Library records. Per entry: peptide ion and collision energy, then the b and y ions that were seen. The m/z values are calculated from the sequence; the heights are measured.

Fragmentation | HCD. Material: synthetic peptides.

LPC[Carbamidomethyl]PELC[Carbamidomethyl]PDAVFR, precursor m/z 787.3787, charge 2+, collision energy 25
175.12  5 (y1)
211.14  18 (b2)
322.19  5 (y2)
371.17  70 (b3)
421.26  3 (y3)
468.23  2 (b4)
492.29  21 (y4)
597.27  9 (b5)
602.29  28 (y10(2+))
682.31  85 (y11(2+))
704.37  32 (y6)
710.35  10 (b6)
730.84  91 (y12(2+))
864.40  31 (y7)
870.38  8 (b7)
977.49  14 (y8)
1082.46  9 (b9)
1106.53  5 (y9)
1153.50  1 (b10)
1203.58  100 (y10)
1252.57  2 (b11)
1363.61  27 (y11)
1399.64  1 (b12)

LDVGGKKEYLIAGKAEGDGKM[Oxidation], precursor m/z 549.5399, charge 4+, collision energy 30
166.05  45 (y1)
229.12  94 (b2)
328.19  9 (b3)
351.17  24 (y3)
362.15  3 (y7(2+))
364.85  6 (y11(3+))
414.23  3 (b8(2+))
426.20  6 (y8(2+))
454.71  30 (y9(2+))
490.23  91 (y10(2+))
495.77  9 (b9(2+))
523.22  24 (y5)
546.77  91 (y11(2+))
552.31  15 (b10(2+))
585.31  3 (y16(3+))
603.31  18 (y12(2+))
604.32  18 (y17(3+))
608.85  9 (b11(2+))
623.32  100 (y18(3+))
652.26  9 (y6)
656.35  91 (y19(3+))
677.37  6 (b20(3+))
684.85  6 (y13(2+))
694.69  73 (y20(3+))
723.30  18 (y7)
736.93  3 (b14(2+))
749.37  3 (y14(2+))
813.41  3 (y15(2+))
827.46  3 (b8)
908.41  6 (y9)
979.45  9 (y10)
990.53  6 (b9)
1103.61  6 (b10)

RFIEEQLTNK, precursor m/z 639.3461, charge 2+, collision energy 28
147.11  50 (y1)
261.16  80 (y2)
362.20  45 (y3)
417.26  65 (b3)
475.29  20 (y4)
509.27  25 (b8(2+))
546.30  20 (b4)
675.35  50 (b5)
732.39  15 (y6)
803.40  95 (b6)
916.49  85 (b7)
1017.54  100 (b8)
1131.58  70 (b9)

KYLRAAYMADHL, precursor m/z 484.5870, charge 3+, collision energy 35
132.10  14 (y1)
269.16  61 (y2)
292.17  2 (b2)
352.22  3 (b6(2+))
384.19  13 (y3)
405.25  2 (b3)
433.75  8 (b7(2+))
455.22  16 (y4)
499.27  7 (b8(2+))
524.26  11 (y9(2+))
534.79  5 (b9(2+))
561.35  2 (b4)
580.80  39 (y10(2+))
586.27  13 (y5)
592.30  16 (b10(2+))
662.33  100 (y11(2+))
703.42  7 (b6)
866.49  8 (b7)
891.40  5 (y8)
1183.59  6 (b10)

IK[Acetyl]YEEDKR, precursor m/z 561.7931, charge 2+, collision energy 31
175.12  9 (y1)
284.20  39 (b2)
303.21  43 (y2)
418.24  4 (y3)
420.20  2 (y6(2+))
447.26  4 (b3)
505.25  36 (y7(2+))
547.28  7 (y4)
576.30  1 (b4)
676.33  19 (y5)
820.37  2 (b6)
839.39  100 (y6)
1009.49  16 (y7)

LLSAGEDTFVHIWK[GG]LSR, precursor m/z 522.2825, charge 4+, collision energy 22
227.18  40 (b2)
262.15  3 (y2)
309.19  2 (y4(2+))
314.21  4 (b3)
375.24  8 (y3)
385.24  3 (b4)
402.23  2 (y5(2+))
433.92  4 (y9(3+))
442.27  3 (b5)
467.60  8 (y10(3+))
505.94  5 (y11(3+))
527.30  7 (y7(2+))
567.96  10 (y13(3+))
571.31  7 (b6)
576.84  29 (y8(2+))
591.64  16 (y14(3+))
617.37  4 (y4)
620.65  100 (y15(3+))
650.37  43 (y9(2+))
658.35  19 (y16(3+))
686.34  7 (b7)
700.89  19 (y10(2+))
758.41  33 (y11(2+))
787.38  4 (b8)
803.45  3 (y5)
822.93  8 (y12(2+))
851.44  80 (y13(2+))
886.96  8 (y14(2+))
930.47  3 (y15(2+))

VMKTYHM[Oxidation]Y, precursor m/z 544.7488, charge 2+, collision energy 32
182.08  35 (y1)
231.12  17 (b2)
329.12  40 (y2)
359.21  3 (b3)
380.69  18 (b6(2+))
429.69  41 (y6(2+))
454.21  20 (b7(2+))
460.26  8 (b4)
466.18  63 (y3)
495.21  38 (y7(2+))
629.24  21 (y4)
730.29  71 (y5)
760.38  23 (b6)
858.38  100 (y6)
989.42  38 (y7)

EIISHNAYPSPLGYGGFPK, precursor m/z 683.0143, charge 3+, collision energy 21
147.11  6 (y1)
243.13  8 (b2)
244.17  6 (y2)
383.20  4 (b7(2+))
464.73  21 (b8(2+))
468.25  100 (y9(2+))
505.28  8 (y5)
513.26  13 (b9(2+))
556.77  18 (b10(2+))
560.30  93 (y11(2+))
580.31  3 (b5)
605.30  4 (b11(2+))
661.84  4 (b12(2+))
668.34  10 (y6)
677.35  92 (y13(2+))
725.36  40 (y7)
765.39  25 (b7)
828.90  7 (b16(2+))
838.45  10 (y8)
846.41  7 (y16(2+))
902.95  18 (y17(2+))
928.45  76 (b8)
935.50  62 (y9)
1022.53  16 (y10)
1112.54  22 (b10)
1119.58  47 (y11)

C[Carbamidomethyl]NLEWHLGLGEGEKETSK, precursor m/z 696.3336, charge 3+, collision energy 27
147.11  9 (y1)
234.14  6 (y2)
275.08  60 (b2)
335.19  10 (y3)
388.16  29 (b3)
389.70  9 (y7(2+))
420.68  9 (b6(2+))
454.22  3 (y8(2+))
464.24  3 (y4)
477.22  4 (b7(2+))
482.73  18 (y9(2+))
505.73  3 (b8(2+))
517.21  21 (b4)
539.27  9 (y10(2+))
562.27  7 (b9(2+))
567.79  13 (y11(2+))
592.33  9 (y5)
624.33  19 (y12(2+))
655.30  4 (b11(2+))
692.86  46 (y13(2+))
721.37  3 (y6)
778.39  26 (y7)
785.90  66 (y14(2+))
812.38  3 (b14(2+))
840.35  7 (b6)
850.42  71 (y15(2+))
876.90  3 (b15(2+))
906.96  100 (y16(2+))
953.43  9 (b7)
963.98  25 (y17(2+))
964.46  54 (y9)
970.94  13 (b17(2+))
1010.45  4 (b8)
1077.54  3 (y10)
1134.56  24 (y11)
1180.56  3 (b10)
1247.65  9 (y12)

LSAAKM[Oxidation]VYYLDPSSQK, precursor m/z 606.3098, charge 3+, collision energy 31
147.11  3 (y1)
201.12  11 (b2)
273.65  12 (y5(2+))
275.17  2 (y2)
343.20  2 (b4)
359.20  3 (b7(2+))
362.20  8 (y3)
440.73  4 (b8(2+))
449.24  7 (y4)
471.29  3 (b5)
546.29  100 (y5)
618.33  6 (b6)
661.32  30 (y6)
717.40  23 (b7)
737.87  2 (y12(2+))
773.38  3 (y13(2+))
774.40  28 (y7)
808.90  4 (y14(2+))
852.42  8 (y15(2+))
880.46  17 (b8)
937.46  24 (y8)
1043.52  11 (b9)
1100.53  7 (y9)
1199.59  3 (y10)
1346.63  2 (y11)

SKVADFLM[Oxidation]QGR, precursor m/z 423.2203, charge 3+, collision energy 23
175.12  3 (y1)
216.13  8 (b2)
232.14  13 (y2)
254.12  16 (y4(2+))
310.66  19 (y5(2+))
315.20  2 (b3)
324.67  4 (b6(2+))
360.20  43 (y3)
381.21  6 (b7(2+))
384.20  5 (y6(2+))
386.24  5 (b4)
441.71  3 (y7(2+))
454.73  8 (b8(2+))
501.27  16 (b5)
507.23  100 (y4)
518.76  3 (b9(2+))
526.76  2 (y9(2+))
620.32  14 (y5)
648.34  70 (b6)
761.42  18 (b7)
882.41  2 (y7)
908.45  1 (b8)